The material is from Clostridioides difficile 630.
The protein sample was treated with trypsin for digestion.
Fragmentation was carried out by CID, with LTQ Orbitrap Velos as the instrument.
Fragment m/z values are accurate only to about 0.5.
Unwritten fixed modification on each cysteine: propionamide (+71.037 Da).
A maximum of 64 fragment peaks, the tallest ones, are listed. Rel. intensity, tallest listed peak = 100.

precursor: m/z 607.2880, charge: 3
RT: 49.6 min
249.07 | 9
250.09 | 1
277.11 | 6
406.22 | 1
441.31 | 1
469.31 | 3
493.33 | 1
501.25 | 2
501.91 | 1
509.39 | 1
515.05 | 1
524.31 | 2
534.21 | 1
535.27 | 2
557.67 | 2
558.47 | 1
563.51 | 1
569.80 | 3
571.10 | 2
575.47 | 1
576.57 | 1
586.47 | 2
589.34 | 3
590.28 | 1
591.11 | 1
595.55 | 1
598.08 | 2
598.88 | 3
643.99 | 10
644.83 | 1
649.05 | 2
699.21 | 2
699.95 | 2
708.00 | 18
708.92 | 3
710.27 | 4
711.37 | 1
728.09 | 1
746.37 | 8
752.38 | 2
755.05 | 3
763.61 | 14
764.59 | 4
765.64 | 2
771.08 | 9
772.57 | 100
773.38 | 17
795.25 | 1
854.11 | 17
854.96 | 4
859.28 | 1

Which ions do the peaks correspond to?
a2: 249.07
b2: 277.11
y4: 524.31
y9^2: 557.67
y14^3: 569.80
y11^2: 643.99
b11^2: 649.05
y12^2: 708.00
y6: 710.27
y6 isotope: 711.37
y13-18^2: 763.61
y13^2: 772.57
y14^2: 854.11

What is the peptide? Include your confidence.
  LYEQGDIYKGEYEGR (confidence 99%)

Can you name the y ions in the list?
y4, y6, y9, y11, y12, y13 and y14.

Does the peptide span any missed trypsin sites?
After K9; 1 in total.